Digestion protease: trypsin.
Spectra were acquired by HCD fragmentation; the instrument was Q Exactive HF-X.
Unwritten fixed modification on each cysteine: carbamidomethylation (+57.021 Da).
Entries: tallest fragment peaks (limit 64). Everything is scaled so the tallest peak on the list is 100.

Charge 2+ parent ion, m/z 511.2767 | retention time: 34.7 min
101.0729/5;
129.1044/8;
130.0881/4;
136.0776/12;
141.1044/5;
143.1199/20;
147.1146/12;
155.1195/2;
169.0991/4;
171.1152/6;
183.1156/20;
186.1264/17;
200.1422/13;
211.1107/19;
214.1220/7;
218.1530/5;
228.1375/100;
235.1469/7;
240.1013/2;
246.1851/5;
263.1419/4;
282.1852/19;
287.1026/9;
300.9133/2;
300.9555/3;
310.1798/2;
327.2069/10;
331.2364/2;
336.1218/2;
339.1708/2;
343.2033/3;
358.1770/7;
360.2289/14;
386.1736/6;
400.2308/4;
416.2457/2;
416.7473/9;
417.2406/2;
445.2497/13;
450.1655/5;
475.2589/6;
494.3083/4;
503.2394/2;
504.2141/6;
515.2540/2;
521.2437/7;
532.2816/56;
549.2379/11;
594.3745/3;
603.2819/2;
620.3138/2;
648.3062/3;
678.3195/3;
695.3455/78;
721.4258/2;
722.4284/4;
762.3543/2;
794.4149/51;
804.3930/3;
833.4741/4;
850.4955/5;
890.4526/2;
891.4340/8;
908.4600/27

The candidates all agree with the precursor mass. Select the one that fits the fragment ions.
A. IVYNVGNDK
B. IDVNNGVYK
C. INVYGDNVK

Answer: C

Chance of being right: 99%
Annotated peaks: 129.1044 [y_1-H2O]; 130.0881 [y_1-NH3]; 136.0776 [imm(Y)]; 147.1146 [y_1]; 186.1264 [internal-NV-CO]; 200.1422 [a_2]; 211.1107 [b_2-NH3]; 214.1220 [internal-NV]; 228.1375 [b_2]; 235.1469 [internal-VY-CO]; 246.1851 [y_2]; 263.1419 [internal-VY]; 287.1026 [internal-GDN]; 310.1798 [b_3-NH3]; 327.2069 [b_3]; 336.1218 [internal-YGD]; 339.1708 [y_6-H2O 2+]; 343.2033 [y_3-NH3]; 360.2289 [y_3]; 386.1736 [internal-GDNV]; 450.1655 [internal-YGDN]; 475.2589 [y_4]; 515.2540 [y_5-NH3]; 532.2816 [y_5]; 678.3195 [y_6-NH3]; 695.3455 [y_6]; 794.4149 [y_7]; 890.4526 [y_8-H2O]; 891.4340 [y_8-NH3]; 908.4600 [y_8]